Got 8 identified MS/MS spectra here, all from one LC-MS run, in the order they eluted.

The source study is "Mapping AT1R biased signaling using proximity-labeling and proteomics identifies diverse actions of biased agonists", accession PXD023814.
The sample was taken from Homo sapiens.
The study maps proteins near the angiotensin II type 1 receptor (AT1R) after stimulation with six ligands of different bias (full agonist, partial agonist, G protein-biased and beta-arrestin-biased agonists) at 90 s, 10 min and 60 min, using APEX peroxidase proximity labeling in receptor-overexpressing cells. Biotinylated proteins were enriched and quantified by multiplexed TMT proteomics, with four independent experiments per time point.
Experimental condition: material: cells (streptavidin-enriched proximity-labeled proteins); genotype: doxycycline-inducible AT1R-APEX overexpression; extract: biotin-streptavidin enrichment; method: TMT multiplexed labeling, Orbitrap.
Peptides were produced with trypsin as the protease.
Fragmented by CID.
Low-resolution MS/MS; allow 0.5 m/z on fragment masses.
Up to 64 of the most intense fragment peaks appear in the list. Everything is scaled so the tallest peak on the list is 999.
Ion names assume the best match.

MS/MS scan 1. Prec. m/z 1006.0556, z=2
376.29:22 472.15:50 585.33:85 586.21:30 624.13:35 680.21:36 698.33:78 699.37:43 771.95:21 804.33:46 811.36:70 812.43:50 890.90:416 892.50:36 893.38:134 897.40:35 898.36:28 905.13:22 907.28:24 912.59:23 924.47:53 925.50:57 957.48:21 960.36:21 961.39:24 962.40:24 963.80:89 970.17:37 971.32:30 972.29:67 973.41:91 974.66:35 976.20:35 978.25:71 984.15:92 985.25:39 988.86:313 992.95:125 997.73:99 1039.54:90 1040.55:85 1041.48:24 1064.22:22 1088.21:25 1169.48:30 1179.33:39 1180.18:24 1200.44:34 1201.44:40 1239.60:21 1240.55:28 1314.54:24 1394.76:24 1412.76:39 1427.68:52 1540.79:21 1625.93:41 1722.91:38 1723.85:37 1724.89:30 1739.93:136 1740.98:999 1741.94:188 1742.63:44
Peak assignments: {"b2": 472.15, "b3": 585.33, "b3 iso1": 586.21, "b4": 698.33, "b4 iso1": 699.37, "b5": 811.36, "b6": 924.47, "y9": 972.29, "p-17^2+": 997.73, "b7": 1039.54, "y11": 1200.44, "b9": 1239.60, "b11-17": 1394.76, "b14-17": 1722.91, "b14-17 iso1": 1723.85, "b14": 1739.93}
Proposed peptide: [TMT6plex]-NQILIIDEATANVDPR
Certainty: 90%
Chemical formula: C84[13C]4H148N23[15N]O29 | Mass error: +0.9 ppm | Measured neutral mass: 2010.097 Da

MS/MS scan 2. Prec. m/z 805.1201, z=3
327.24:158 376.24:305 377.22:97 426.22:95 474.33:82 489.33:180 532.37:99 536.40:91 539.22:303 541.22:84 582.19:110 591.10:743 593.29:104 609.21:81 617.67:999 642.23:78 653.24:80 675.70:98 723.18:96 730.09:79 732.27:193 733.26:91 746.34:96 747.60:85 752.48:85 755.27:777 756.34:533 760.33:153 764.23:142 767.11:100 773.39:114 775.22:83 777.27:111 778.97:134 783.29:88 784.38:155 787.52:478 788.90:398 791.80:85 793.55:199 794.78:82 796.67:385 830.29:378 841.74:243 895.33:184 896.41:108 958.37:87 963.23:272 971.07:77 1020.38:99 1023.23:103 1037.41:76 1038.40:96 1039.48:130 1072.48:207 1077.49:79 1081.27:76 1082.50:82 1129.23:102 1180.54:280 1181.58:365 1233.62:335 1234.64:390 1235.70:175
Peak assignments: {"y1": 376.24, "y1 iso1": 377.22, "b2": 474.33, "y2": 489.33, "b8-18^2+": 532.37, "b8^2+": 541.22, "b9^2+": 591.10, "y8^2+": 617.67, "b4": 642.23, "y4": 732.27, "y4 iso1": 733.26, "b5": 755.27, "b12^2+": 760.33, "y12^2+": 830.29, "b13^2+": 841.74, "y5": 895.33, "y5 iso1": 896.41, "b15^2+": 963.23, "b8": 1081.27, "b9": 1180.54, "y8": 1233.62}
Proposed peptide: [TMT6plex]-EDPALPTQVPLQYNELK[TMT6plex]
Certainty: 99%
Chemical formula: C104[13C]8H179N23[15N]2O33 | Mass error: +3.2 ppm | Measured neutral mass: 2412.338 Da

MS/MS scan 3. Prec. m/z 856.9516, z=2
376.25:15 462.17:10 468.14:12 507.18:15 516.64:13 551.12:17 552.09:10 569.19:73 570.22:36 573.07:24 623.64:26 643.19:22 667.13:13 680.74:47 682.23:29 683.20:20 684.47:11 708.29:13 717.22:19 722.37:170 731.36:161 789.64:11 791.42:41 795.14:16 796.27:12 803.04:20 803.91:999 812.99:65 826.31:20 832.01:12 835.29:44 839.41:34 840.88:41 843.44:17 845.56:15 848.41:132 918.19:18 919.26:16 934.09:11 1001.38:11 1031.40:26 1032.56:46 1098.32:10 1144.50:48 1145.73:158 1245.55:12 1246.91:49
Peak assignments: {"y6": 569.19, "y6 iso1": 570.22, "y7": 682.23, "b7": 1031.40, "b8": 1144.50}
Proposed peptide: [TMT6plex]-DPAYELLITGGTYA
Certainty: 90%
Chemical formula: C76[13C]4H122N15[15N]O25 | Mass error: +0.9 ppm | Measured neutral mass: 1711.889 Da

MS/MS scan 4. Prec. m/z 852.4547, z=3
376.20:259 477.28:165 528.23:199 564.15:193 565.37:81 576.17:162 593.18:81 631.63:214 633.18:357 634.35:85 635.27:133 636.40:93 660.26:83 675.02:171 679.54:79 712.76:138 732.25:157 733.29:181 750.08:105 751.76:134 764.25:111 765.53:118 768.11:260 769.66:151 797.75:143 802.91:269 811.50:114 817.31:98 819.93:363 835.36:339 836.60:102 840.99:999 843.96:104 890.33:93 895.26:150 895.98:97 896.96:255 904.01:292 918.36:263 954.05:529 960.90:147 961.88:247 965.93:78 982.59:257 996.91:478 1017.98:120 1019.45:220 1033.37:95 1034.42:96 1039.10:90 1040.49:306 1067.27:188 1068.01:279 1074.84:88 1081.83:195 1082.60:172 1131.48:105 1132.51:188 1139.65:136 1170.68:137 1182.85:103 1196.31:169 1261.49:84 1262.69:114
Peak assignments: {"y1": 376.20, "y2": 477.28, "y3": 564.15, "y4": 635.27, "b10^2+": 675.02, "b11^2+": 732.25, "y5": 764.25, "b12^2+": 768.11, "y14^2+ or b13^2+": 811.50, "y6": 835.36, "b16^2+": 960.90, "b17^2+": 996.91, "b7": 1033.37, "b18^2+": 1040.49, "b9": 1261.49}
Proposed peptide: [TMT6plex]-SLIFDEVDLSDASVAEASTK[TMT6plex]
Certainty: 90%
Chemical formula: C106[13C]8H185N23[15N]2O40 | Mass error: +0.1 ppm | Measured neutral mass: 2554.342 Da

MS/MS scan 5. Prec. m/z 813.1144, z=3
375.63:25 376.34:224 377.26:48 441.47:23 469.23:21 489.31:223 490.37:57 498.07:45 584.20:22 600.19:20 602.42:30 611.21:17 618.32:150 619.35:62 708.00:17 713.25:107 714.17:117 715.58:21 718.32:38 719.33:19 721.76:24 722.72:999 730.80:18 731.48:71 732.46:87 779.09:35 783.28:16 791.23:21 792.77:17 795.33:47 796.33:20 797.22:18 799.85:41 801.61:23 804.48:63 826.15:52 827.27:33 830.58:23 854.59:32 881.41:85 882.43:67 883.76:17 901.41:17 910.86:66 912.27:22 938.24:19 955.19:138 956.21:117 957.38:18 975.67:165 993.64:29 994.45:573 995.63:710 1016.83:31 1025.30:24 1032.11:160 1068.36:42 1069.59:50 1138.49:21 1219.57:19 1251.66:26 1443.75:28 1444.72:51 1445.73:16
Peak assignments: {"y1": 376.34, "y1 iso1": 377.26, "y2": 489.31, "y2 iso1": 490.37, "y3": 618.32, "y3 iso1": 619.35, "y10-18^2+ or y4-18": 713.25, "b4": 718.32, "b4 iso1": 719.33, "y10^2+": 722.72, "y4": 731.48, "y11^2+": 779.09, "b5": 881.41, "y6": 975.67, "b6": 994.45, "b8": 1219.57, "y10": 1443.75, "b10-18": 1444.72}
Proposed peptide: [TMT6plex]-VLFEYIPQNEDELELK[TMT6plex]
Certainty: 99%
Chemical formula: C107[13C]8H179N21[15N]2O34 | Mass error: +0.8 ppm | Measured neutral mass: 2436.321 Da

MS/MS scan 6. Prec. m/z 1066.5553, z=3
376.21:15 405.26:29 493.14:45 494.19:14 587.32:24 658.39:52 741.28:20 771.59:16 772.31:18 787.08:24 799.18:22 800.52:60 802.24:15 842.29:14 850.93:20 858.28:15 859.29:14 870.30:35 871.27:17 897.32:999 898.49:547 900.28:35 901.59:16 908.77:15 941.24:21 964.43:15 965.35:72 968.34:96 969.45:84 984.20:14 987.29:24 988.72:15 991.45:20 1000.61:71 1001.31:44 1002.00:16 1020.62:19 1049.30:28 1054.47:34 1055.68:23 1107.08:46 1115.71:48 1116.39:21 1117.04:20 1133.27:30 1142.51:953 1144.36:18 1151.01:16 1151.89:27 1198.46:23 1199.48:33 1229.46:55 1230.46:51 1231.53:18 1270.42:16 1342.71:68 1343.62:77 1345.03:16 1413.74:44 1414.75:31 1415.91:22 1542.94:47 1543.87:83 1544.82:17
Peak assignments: {"y4": 493.14, "y4 iso1": 494.19, "b4": 658.39, "b14^2+": 850.93, "y8": 897.32, "y8 iso1": 898.49, "y9": 968.34, "b17^2+": 1000.61, "b19^2+": 1115.71, "b8": 1116.39, "b20-18^2+": 1142.51, "y11": 1198.46, "b21^2+": 1199.48, "b9": 1229.46, "b9 iso1": 1230.46, "b10": 1342.71, "b11": 1413.74, "b11 iso1": 1414.75, "b12": 1542.94}
Proposed peptide: [TMT6plex]-SDILSLEEILAEGTDLAETAPPPLC[Carbamidomethyl]ASR
Certainty: 90%
Chemical formula: C135[13C]4H230N33[15N]O49S | Mass error: +2.0 ppm | Measured neutral mass: 3196.644 Da

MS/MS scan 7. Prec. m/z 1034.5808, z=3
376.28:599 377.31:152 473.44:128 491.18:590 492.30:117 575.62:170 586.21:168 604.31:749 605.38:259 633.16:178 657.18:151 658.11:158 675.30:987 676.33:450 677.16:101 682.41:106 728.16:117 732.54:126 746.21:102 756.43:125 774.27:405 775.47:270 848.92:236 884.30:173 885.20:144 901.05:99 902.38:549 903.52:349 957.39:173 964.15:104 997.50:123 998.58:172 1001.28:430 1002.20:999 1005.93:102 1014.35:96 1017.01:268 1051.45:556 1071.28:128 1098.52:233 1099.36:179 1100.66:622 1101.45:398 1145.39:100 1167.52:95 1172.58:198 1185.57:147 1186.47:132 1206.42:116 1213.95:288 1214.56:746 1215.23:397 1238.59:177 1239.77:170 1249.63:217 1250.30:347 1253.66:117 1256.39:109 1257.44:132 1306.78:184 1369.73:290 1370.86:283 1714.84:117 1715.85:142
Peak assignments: {"y1": 376.28, "y1 iso1": 377.31, "y2": 491.18, "y2 iso1": 492.30, "y9^2+ or y3-18": 586.21, "y3": 604.31, "y3 iso1": 605.38, "y4": 675.30, "y4 iso1": 676.33, "b4": 682.41, "y5-18": 756.43, "y5": 774.27, "b14-18^2+": 848.92, "y6": 902.38, "y6 iso1": 903.52, "b7": 997.50, "b17^2+": 1001.28, "y17^2+": 1002.20, "b18^2+": 1051.45, "b8": 1098.52, "b8 iso1": 1099.36, "y8 or b19^2+": 1100.66, "b9-18": 1167.52, "b9": 1185.57, "b9 iso1": 1186.47, "b21^2+": 1214.56, "b10-18": 1238.59, "b10-18 iso1": 1239.77, "b22^2+": 1249.63, "b11": 1369.73, "b11 iso1": 1370.86, "b14": 1714.84}
Proposed peptide: [TMT6plex]-ILLLDEATSALDTESEAVVQVALDK[TMT6plex]
Certainty: 99%
Chemical formula: C131[13C]8H235N29[15N]2O47 | Mass error: +1.4 ppm | Measured neutral mass: 3100.721 Da

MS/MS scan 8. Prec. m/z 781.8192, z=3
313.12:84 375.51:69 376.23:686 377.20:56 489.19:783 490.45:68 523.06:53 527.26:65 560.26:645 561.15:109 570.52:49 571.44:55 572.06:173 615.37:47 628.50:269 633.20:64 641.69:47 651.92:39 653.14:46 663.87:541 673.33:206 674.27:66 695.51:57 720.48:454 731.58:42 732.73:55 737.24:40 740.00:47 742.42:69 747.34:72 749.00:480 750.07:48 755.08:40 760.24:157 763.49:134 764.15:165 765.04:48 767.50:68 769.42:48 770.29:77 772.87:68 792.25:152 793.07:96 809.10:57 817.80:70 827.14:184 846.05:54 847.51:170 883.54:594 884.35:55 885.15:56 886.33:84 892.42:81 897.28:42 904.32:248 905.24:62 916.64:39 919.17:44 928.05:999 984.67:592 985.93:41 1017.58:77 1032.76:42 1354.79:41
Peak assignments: {"y1": 376.23, "y1 iso1": 377.20, "y2": 489.19, "y3": 560.26, "y3 iso1": 561.15, "b10^2+": 572.06, "b11^2+": 628.50, "b12^2+": 663.87, "y4": 673.33, "y4 iso1": 674.27, "b5": 695.51, "b13^2+": 720.48, "b14^2+": 749.00, "y5": 760.24, "b15^2+": 792.25, "b16-18^2+": 827.14, "y6": 847.51, "b17-18^2+": 883.54, "y7-18": 886.33, "b17^2+": 892.42, "y7": 904.32, "y7 iso1": 905.24, "b18^2+": 928.05, "b19^2+": 984.67, "y8": 1017.58}
Proposed peptide: [TMT6plex]-AAPILFASAALALGSSLALK[TMT6plex]
Certainty: 90%
Chemical formula: C104[13C]8H189N23[15N]2O28 | Mass error: +0.6 ppm | Measured neutral mass: 2342.436 Da